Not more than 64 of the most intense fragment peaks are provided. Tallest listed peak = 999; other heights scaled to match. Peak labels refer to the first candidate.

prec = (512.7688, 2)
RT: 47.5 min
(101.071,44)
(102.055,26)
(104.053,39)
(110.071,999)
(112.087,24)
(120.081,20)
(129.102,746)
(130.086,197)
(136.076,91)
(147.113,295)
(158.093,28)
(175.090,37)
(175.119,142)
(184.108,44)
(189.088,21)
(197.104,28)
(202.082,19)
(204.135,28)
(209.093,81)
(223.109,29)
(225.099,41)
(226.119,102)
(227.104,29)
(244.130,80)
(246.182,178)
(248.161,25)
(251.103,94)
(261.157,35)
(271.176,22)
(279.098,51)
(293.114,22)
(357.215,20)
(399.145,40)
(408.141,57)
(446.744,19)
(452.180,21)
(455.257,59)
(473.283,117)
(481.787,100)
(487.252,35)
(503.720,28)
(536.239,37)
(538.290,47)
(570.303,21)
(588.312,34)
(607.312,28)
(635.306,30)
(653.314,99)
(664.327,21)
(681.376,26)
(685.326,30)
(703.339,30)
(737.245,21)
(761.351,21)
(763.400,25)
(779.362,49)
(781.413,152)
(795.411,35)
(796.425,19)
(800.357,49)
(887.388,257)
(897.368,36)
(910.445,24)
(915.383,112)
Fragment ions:
147.113  y1+
246.182  y2+
538.290  y4+
653.314  y5+
781.413  y6+
455.257  y7++
244.130  b2+
487.252  b4+
779.362  b6+
129.102  y1-H2O+
130.086  y1-NH3+
357.215  y3-H2O+
635.306  y5-H2O+
763.400  y6-H2O+
446.744  y7-NH3++
226.119  b2-H2O+
227.104  b2-NH3+
761.351  b6-H2O+
408.141  internal DYE
536.239  internal KDYE
102.055  immonium E
136.076  immonium Y
Peptide: DKKDYEVK (0.99)
Modified residues: none; Elemental formula: C45H73N11O16; Precursor error: -0.6 ppm; Intensity explained: 45%; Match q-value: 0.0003; Measured neutral mass: 1023.523 Da

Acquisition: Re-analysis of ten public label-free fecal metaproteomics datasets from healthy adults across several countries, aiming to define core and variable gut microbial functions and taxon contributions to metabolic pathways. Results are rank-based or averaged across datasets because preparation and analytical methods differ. Proteins were digested with trypsin. These are HCD spectra acquired on orbitrap.